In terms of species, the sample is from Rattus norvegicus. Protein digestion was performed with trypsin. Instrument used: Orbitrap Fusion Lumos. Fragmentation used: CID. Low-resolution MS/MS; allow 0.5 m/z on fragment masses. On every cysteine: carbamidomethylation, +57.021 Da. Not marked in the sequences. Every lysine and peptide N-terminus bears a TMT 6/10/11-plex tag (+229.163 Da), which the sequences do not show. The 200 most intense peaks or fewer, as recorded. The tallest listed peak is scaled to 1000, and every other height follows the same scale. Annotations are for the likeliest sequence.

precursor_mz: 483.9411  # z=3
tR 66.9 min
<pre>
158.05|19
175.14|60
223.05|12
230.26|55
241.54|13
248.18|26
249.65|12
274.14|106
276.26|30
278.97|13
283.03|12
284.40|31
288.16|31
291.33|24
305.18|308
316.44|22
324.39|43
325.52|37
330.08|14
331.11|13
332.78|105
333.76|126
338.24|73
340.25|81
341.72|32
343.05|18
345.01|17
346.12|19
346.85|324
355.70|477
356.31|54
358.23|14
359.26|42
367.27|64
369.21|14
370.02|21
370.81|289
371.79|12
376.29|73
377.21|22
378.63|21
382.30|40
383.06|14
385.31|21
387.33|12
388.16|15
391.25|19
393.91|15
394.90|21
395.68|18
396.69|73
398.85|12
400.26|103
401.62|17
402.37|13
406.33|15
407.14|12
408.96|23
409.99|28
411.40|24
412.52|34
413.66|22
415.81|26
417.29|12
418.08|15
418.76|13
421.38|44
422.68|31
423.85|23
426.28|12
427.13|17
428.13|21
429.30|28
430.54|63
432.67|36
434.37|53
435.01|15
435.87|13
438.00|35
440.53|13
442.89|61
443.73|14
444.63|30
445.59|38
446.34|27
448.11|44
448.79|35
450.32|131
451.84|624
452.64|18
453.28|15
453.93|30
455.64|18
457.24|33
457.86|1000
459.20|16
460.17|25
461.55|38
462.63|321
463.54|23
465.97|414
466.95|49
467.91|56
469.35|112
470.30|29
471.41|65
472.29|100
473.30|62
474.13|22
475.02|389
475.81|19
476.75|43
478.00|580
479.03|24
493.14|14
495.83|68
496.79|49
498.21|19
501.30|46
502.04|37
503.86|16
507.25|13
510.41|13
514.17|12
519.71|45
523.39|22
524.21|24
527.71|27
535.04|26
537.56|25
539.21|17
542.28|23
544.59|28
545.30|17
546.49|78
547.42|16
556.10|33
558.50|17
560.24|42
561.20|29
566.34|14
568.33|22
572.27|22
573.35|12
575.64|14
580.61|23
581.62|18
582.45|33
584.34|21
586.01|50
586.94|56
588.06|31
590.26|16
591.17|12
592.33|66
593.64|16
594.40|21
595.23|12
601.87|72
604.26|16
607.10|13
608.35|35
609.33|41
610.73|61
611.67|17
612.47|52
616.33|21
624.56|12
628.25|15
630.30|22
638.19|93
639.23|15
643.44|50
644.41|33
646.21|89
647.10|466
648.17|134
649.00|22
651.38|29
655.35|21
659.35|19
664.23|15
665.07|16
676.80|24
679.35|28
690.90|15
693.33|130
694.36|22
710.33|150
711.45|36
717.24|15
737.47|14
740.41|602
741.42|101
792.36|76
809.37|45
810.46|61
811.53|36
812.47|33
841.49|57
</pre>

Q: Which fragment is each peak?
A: 740.41 -> y7, 478.00 -> precursor-H2O+++, 355.70 -> b4++, 305.18 -> b3++, 370.81 -> y7++, 710.33 -> b4, 693.33 -> b4-NH3, 741.42 -> y7 isotope, 638.19 -> b10++, 367.27 -> b1, 175.14 -> y1, 841.49 -> y8, 643.44 -> y6, 359.26 -> y3, 609.33 -> b3, 711.45 -> b4 isotope, 288.16 -> y2, 694.36 -> b4-NH3 isotope

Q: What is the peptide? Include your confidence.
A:
- HNQTPGQVALR	near certain

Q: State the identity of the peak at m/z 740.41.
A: The signal at m/z 740.41 is annotated y7: the last 7 residues (PGQVALR), charge 1+.

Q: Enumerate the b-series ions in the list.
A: b1, b3, b4 and b10.

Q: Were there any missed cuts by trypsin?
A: Missed sites: 0.

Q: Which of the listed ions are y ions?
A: y1, y2, y3, y6, y7 and y8.